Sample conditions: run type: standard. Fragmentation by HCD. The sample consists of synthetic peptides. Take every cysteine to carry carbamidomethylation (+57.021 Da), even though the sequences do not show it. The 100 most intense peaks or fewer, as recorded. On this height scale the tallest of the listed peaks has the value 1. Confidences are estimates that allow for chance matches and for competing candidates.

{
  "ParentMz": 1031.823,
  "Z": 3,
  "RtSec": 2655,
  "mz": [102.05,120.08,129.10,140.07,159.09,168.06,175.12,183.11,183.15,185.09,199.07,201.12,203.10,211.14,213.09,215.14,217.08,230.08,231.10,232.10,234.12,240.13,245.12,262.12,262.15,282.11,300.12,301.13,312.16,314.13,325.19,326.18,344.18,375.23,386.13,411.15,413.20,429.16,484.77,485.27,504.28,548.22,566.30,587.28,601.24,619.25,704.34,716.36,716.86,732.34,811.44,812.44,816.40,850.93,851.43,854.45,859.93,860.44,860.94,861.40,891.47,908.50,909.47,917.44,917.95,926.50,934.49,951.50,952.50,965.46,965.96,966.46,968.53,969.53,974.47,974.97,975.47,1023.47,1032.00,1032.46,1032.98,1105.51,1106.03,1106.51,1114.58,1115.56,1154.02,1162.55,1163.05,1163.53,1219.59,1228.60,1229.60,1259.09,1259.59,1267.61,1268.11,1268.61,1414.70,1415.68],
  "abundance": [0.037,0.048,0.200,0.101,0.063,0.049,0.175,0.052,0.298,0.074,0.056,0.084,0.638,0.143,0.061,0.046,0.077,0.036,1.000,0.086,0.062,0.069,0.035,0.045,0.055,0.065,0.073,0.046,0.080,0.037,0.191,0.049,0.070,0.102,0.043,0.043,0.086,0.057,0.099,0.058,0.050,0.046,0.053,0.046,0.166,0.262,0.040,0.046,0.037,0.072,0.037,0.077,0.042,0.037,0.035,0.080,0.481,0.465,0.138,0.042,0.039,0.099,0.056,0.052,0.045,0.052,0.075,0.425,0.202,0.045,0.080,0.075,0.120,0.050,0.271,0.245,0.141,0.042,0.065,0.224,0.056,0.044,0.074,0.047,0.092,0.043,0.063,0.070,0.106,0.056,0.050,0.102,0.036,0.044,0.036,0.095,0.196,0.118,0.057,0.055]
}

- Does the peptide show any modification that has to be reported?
  No.

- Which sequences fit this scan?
  TEISEPINFDNDSSIWNYPPNREISR (prob. 99%)

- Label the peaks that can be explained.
  y1+ 175.12
y2+ 262.15
y3+ 375.23
y4+ 504.28
y8+ 968.53
y8++ 484.77
y9++ 566.30
y11++ 716.36
y14++ 859.93
y15++ 917.44
y16++ 974.47
y18++ 1105.51
y19++ 1162.55
y21++ 1267.61
b2+ 231.10
b3+ 344.18
y2-NH3+ 245.12
y7-NH3+ 854.45
y8-NH3+ 951.50
y10-NH3+ 1228.60
y11-NH3+ 1414.70
y14-H2O++ 850.93
y16-H2O++ 965.46
y16-NH3++ 965.96
y17-NH3++ 1023.47
y19-NH3++ 1154.02
b2-H2O+ 213.09
b3-H2O+ 326.18
b4-H2O+ 413.20
a2+ 203.10
int. IS-H2O 183.11
int. PI-CO 183.15
int. SE-H2O 199.07
int. IS 201.12
int. PI 211.14
int. SE 217.08
int. DN 230.08
int. NF-CO 234.12
int. NF 262.12
int. SEP 314.13
int. PIN 325.19
int. PINFD 587.28
imm(E) 102.05
imm(F) 120.08
imm(W) 159.09
b2+ isotope 232.10
y8++ isotope 485.27
y11++ isotope 716.86
y14-H2O++ isotope 851.43
y14++ isotope 860.44
y14++ 2nd isotope 860.94
y15++ isotope 917.95
y8-NH3+ isotope 952.50
y16-NH3++ isotope 966.46
y8+ isotope 969.53
y16++ isotope 974.97
y16++ 2nd isotope 975.47
y19++ isotope 1163.05
y10-NH3+ isotope 1229.60
y21++ isotope 1268.11
y21++ 2nd isotope 1268.61

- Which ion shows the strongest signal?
  m/z 231.10 is labelled b2+, which refers to the first 2 residues (TE), charge 1+.